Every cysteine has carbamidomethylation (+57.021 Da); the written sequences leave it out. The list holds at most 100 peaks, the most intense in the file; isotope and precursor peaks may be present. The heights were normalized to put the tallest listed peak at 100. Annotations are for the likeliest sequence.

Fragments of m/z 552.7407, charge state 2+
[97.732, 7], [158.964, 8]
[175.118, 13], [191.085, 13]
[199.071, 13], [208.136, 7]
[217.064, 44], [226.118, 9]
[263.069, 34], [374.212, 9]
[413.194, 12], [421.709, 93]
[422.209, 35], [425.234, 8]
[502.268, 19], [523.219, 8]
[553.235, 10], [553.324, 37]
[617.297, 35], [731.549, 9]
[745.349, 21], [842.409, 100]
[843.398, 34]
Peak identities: 175.118 -> y_1 | 199.071 -> b_2-CH4SO | 226.118 -> int(PQ) | 263.069 -> b_2 | 374.212 -> y_3 | 413.194 -> y_7-NH3(2+) | 421.709 -> y_7(2+) | 422.209 -> y_7(2+) iso1 | 502.268 -> y_4 | 617.297 -> y_5 | 745.349 -> y_6 | 842.409 -> y_7
Interpretation: M(+15.99)DPQDQAQR (secure, 99%)
Modified residues: oxidation on M1; Chemical formula: C42H69N15O18S; Error: +0.2 ppm; Matched intensity: 68%; Bonds covered: 6 of 8; Taxon: Homo sapiens; Precursor neutral mass: 1103.467 Da; Order taken from the database: M1-D2, A7-Q8

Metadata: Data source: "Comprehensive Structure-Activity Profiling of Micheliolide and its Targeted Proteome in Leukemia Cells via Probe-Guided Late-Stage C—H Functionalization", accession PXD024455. Source organism: Homo sapiens. The sample: strain: M9-ENL1; material: cell lysate; extract: neutravidin pull-down with biotinylated micheliolide probe. The enzyme used for digestion was trypsin. Recorded with HCD fragmentation (instrument: Q Exactive Plus).